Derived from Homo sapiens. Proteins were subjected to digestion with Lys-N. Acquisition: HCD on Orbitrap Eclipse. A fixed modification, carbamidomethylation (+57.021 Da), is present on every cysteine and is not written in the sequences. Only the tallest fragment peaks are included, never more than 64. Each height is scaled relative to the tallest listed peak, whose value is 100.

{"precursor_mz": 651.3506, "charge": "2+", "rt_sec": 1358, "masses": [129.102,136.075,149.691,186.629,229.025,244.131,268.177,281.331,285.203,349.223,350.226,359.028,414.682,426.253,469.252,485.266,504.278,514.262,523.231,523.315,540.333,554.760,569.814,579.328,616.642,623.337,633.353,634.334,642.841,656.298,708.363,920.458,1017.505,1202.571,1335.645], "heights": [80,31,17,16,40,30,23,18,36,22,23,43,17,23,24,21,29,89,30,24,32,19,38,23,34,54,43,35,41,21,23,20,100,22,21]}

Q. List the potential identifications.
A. KRPPDEQRLY (0.99)

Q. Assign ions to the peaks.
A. 1017.505 y8+, 642.841 precursor-NH3++, 285.203 b2+, 136.075 immonium Y, 504.278 b8++, 708.363 y5+, 579.328 y4+, 268.177 b2-NH3+, 920.458 y7+

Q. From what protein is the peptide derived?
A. Elongin-B (ELOB, Q15370), residues 36 to 45.